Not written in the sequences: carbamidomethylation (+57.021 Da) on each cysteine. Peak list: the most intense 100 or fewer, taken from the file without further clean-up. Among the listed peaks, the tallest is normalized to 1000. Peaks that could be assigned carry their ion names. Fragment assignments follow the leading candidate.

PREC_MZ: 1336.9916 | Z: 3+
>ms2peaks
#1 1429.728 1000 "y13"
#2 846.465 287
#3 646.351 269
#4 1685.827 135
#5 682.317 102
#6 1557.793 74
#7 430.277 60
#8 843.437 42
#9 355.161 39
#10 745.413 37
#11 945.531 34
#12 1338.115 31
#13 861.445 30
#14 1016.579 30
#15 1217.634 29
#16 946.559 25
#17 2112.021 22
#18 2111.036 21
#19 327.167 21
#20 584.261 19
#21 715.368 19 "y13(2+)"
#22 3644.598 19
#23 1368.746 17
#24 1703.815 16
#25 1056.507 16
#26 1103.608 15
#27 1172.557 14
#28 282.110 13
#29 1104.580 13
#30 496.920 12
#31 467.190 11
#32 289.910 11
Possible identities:
1. GGFIAWSIM(ox)GDPNASLPTPEPVYYRPMFGAMGKAVHK - 0.60
2. something unlisted - 0.40
Measured neutral mass: 4007.953 Da

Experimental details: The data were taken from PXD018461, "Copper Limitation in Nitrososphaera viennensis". The specimen is from Nitrososphaera viennensis EN76. Proteins were digested with trypsin. MS/MS acquired on Q Exactive Plus. Where isotope peaks gave a fragment's charge, it was converted to its singly charged m/z.